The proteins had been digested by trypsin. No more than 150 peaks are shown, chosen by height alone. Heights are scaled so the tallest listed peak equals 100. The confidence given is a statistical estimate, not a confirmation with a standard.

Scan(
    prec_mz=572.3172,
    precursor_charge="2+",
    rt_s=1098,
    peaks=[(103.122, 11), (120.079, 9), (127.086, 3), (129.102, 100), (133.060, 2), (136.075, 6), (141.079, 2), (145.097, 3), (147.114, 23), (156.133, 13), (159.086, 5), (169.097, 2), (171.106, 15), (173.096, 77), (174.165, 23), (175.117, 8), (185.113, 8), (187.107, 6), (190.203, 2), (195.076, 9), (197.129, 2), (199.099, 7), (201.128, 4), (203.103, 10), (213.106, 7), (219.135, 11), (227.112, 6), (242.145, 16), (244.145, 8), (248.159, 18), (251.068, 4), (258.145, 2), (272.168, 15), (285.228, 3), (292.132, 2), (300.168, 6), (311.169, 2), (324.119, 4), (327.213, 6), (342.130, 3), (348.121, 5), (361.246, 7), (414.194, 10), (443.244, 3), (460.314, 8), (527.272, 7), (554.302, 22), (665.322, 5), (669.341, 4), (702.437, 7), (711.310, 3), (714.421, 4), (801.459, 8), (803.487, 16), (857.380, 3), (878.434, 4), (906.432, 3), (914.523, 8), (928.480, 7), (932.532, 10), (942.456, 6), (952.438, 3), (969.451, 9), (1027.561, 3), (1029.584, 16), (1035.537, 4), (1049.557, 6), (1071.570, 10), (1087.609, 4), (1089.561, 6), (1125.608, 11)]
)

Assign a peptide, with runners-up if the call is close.
NPETEIVITK, probability 0.99

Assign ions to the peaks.
129.102	y1-H2O
147.114	y1
195.076	b2-NH3
248.159	y2
324.119	b3-NH3
361.246	y3
460.314	y4
702.437	y6
803.487	y7
914.523	y8-H2O
932.532	y8
1029.584	y9